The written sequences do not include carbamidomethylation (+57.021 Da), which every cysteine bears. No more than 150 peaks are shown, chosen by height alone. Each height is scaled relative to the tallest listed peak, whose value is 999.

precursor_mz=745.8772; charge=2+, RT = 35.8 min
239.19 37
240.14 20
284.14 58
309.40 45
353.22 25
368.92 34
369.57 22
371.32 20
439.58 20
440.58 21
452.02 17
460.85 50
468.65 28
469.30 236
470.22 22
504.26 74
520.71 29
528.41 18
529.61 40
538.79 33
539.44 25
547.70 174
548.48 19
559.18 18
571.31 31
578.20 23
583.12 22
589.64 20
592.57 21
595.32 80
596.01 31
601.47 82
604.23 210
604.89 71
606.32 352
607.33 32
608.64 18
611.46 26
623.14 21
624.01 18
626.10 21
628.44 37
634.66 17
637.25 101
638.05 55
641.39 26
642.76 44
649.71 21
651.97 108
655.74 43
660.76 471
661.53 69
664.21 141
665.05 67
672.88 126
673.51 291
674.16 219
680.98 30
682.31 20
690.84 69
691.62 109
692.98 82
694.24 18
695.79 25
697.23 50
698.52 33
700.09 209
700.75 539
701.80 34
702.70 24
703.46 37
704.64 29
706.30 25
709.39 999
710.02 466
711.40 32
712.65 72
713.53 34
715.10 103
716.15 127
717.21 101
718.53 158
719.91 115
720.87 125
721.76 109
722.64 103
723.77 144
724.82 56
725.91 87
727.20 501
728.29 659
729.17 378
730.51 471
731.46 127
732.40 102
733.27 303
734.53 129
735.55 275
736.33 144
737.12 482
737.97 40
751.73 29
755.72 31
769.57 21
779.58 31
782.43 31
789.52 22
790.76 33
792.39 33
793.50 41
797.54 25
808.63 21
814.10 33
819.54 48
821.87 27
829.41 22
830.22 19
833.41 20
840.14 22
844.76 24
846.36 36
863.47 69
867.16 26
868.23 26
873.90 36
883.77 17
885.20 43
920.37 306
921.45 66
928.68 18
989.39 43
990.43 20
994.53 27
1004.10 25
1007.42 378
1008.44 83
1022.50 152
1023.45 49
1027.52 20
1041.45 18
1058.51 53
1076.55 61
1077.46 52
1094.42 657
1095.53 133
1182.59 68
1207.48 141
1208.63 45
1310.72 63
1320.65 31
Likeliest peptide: AVLLSSGQEHCQR(+6)
Probability correct: 0.99
Mods: a heavy SILAC label on R13; Precursor error: -0.3 ppm; Bond coverage: 10 of 12; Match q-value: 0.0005; From protein: Integrin alpha-11 (Itga11, P61622); Species: Mus musculus
Ion assignments:
  284.14 b(3)
  469.30 y(3)
  470.22 y(3) isotope
  547.70 y(9)(2+)
  571.31 b(6)
  604.23 y(10)(2+)
  606.32 y(4)
  607.33 y(4) isotope
  628.44 b(7)
  651.97 y(11)-H2O(2+)
  660.76 y(11)(2+)
  737.12 prec-H2O(2+)
  846.36 y(6)-NH3
  920.37 y(7)
  921.45 y(7) isotope
  989.39 y(8)-H2O
  994.53 a(10)
  1007.42 y(8)
  1008.44 y(8) isotope
  1022.50 b(10)
  1023.45 b(10) isotope
  1094.42 y(9)
  1095.53 y(9) isotope
  1182.59 b(11)
  1207.48 y(10)
  1208.63 y(10) isotope
  1310.72 b(12)
  1320.65 y(11)

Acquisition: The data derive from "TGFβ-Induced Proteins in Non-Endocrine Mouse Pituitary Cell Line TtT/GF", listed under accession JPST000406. The analysed material came from Mus musculus. Sample conditions: strain: TtT/GF; material: cultured cells; silac mix: vehicle (light) and TGFβ (heavy); fraction: fraction 16. The proteins underwent trypsin digestion. Data acquired on LTQ Orbitrap. Expect fragment mass errors of up to 0.5 m/z.